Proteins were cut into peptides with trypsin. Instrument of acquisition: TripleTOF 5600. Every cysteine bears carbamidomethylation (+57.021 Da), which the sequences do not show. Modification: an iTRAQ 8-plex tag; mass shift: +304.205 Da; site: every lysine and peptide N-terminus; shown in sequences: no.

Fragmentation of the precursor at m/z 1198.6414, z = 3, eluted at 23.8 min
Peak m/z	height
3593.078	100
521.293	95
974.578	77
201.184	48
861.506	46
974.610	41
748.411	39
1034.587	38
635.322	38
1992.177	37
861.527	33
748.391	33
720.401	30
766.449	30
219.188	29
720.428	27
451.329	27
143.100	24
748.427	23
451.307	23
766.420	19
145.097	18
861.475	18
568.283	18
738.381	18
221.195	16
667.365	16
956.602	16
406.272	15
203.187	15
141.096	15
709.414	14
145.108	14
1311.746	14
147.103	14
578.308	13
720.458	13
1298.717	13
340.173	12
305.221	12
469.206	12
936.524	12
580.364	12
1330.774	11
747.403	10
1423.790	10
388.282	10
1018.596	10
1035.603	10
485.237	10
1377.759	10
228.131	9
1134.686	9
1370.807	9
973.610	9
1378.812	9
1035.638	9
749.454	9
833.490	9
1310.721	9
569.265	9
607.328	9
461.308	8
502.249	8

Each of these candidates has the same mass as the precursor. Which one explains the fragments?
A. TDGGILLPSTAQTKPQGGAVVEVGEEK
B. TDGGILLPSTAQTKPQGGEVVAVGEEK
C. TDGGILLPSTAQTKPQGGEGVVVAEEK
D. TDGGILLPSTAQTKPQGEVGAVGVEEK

B, TDGGILLPSTAQTKPQGGEVVAVGEEK.

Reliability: almost certain
Interpreted peaks:
ion	m/z
int PQGGE	469.206
int PSTAQ	485.237
b_2	521.293
b_3	578.308
y_2	580.364
b_4	635.322
y_3	709.414
b_5	748.411
y_4	766.420
b_6	861.506
y_6	936.524
b_7	974.578
y_7	1035.603
y_8	1134.686
y_20^2	1310.721
b_11	1330.774
y_11	1377.759
y_22^2	1423.790
b_14	1992.177